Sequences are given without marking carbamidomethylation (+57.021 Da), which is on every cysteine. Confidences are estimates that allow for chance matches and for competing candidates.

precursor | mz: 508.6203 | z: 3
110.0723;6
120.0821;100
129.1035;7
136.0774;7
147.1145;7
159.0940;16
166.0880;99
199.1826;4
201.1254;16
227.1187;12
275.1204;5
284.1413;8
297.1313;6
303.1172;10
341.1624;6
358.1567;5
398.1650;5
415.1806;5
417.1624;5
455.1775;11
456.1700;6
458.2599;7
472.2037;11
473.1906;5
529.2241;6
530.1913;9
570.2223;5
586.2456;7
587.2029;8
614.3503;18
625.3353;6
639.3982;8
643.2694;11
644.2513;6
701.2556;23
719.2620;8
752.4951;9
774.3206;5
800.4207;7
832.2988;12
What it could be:
1. SPQCSIVLLEHLK (doubtful, 35%)
Ion assignments:
110.0723;6 (imm. H)
120.0821;100 (unassigned)
129.1035;7 (y1-H2O)
136.0774;7 (unassigned)
147.1145;7 (y1)
159.0940;16 (unassigned)
166.0880;99 (unassigned)
199.1826;4 (unassigned)
201.1254;16 (unassigned)
227.1187;12 (unassigned)
275.1204;5 (unassigned)
284.1413;8 (unassigned)
297.1313;6 (unassigned)
303.1172;10 (unassigned)
341.1624;6 (unassigned)
358.1567;5 (unassigned)
398.1650;5 (unassigned)
415.1806;5 (unassigned)
417.1624;5 (unassigned)
455.1775;11 (b4-H2O)
456.1700;6 (unassigned)
458.2599;7 (unassigned)
472.2037;11 (unassigned)
473.1906;5 (b4)
529.2241;6 (unassigned)
530.1913;9 (unassigned)
570.2223;5 (unassigned)
586.2456;7 (unassigned)
587.2029;8 (unassigned)
614.3503;18 (unassigned)
625.3353;6 (unassigned)
639.3982;8 (unassigned)
643.2694;11 (unassigned)
644.2513;6 (unassigned)
701.2556;23 (unassigned)
719.2620;8 (unassigned)
752.4951;9 (unassigned)
774.3206;5 (unassigned)
800.4207;7 (unassigned)
832.2988;12 (unassigned)

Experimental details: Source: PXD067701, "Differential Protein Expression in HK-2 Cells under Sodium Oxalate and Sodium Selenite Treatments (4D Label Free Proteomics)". Source organism: Homo sapiens. Experimental condition: strain: HK-2; material: cells. The proteins had been digested by trypsin. Instrument: Q Exactive, HCD.